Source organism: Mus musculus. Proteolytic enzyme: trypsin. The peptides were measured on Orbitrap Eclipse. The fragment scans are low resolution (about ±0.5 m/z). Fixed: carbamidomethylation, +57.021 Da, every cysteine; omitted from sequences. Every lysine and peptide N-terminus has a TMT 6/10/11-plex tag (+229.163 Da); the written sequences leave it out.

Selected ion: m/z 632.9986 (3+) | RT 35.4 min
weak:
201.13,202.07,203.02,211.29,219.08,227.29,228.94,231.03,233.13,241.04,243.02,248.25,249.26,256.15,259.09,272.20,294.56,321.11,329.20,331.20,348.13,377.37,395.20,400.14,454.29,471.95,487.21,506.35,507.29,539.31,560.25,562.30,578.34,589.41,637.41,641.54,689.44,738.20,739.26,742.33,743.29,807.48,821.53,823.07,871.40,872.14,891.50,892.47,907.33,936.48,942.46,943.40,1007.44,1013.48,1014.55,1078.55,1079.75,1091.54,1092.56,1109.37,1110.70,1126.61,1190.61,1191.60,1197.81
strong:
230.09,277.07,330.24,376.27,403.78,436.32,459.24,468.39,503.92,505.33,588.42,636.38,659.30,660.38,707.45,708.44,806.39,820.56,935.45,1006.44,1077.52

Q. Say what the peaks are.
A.
330.24: b4++
376.27: y1+
377.37: y1+ 13C
403.78: b5++
459.24: b2+
468.39: b6++
503.92: b7++
505.33: y2+
506.35: y2+ 13C
539.31: b8++
560.25: a3+
588.42: b3+
589.41: b3+ 13C
636.38: y3+
637.41: y3+ 13C
659.30: b4+
660.38: b4+ 13C
689.44: y4-H2O+
707.45: y4+
708.44: y4+ 13C
806.39: b5+
807.48: b5+ 13C
820.56: y5+
821.53: y5+ 13C
891.50: y6+
892.47: y6+ 13C
935.45: b6+
936.48: b6+ 13C
1006.44: b7+
1007.44: b7+ 13C
1077.52: b8+
1078.55: b8+ 13C
1091.54: y8+
1092.56: y8+ 13C
1190.61: b9+
1191.60: b9+ 13C

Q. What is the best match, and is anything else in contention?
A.
1. TQEAM(+15.99)EAALAMEK [0.99]

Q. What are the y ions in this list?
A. y1, y2, y3, y4, y5, y6 and y8.